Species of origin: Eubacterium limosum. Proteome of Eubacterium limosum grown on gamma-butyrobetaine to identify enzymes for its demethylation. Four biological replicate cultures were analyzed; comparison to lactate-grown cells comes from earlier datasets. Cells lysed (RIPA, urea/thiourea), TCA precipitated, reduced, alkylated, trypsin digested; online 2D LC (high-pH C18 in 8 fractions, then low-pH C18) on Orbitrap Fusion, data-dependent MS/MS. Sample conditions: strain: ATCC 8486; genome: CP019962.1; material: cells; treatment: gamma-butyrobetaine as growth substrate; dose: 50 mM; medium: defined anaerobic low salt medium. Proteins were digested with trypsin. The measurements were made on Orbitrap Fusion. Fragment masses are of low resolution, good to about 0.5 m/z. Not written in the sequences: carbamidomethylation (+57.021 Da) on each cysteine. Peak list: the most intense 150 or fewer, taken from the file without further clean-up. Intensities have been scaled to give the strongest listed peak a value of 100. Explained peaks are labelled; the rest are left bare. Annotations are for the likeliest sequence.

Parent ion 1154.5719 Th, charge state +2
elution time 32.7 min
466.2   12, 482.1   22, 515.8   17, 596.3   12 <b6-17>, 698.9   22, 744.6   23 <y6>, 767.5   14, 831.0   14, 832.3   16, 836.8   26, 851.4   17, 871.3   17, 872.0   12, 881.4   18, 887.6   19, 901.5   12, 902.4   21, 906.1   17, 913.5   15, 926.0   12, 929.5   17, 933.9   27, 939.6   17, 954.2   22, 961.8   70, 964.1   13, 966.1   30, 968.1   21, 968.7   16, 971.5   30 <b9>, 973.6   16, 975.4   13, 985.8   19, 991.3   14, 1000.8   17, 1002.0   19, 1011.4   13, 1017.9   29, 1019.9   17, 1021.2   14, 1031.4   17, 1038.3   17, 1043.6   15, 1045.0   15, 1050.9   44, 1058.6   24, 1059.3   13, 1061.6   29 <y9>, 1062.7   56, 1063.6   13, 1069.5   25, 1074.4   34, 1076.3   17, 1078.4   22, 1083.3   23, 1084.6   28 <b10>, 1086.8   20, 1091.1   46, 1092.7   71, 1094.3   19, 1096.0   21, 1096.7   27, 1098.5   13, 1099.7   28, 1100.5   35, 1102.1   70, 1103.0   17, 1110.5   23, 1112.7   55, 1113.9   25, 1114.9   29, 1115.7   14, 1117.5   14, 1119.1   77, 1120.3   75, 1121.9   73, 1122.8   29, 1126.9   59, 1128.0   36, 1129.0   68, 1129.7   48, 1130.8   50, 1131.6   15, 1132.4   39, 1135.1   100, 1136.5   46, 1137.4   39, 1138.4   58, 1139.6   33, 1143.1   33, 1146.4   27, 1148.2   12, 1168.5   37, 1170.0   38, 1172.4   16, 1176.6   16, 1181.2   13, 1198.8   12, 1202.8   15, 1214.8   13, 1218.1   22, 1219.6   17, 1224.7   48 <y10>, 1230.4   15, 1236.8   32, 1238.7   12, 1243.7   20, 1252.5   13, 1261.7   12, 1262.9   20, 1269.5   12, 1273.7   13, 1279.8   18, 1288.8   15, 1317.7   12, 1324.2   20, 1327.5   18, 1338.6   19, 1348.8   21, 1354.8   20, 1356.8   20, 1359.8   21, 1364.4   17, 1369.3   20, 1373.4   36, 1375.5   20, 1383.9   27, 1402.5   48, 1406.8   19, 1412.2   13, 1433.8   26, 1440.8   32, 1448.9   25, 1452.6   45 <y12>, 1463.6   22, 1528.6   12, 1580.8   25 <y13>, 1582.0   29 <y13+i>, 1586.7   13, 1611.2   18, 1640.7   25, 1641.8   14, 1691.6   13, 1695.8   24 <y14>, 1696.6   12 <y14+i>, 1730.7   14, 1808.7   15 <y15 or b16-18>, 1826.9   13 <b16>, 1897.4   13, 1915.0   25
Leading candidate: NASLNLDKDIYTSEVYSFTK
Confidence in the match: 90%
Formula: C103H158N24O36 | Calculated mass: 2307.1271 Da | Cleavages seen: 8 of 19 | Protein match: Xanthine phosphoribosyltransferase (xpt, A0AAC9QV49) | Protein positions: 83-102 | Species: Eubacterium limosum | Precursor neutral mass: 2307.129 Da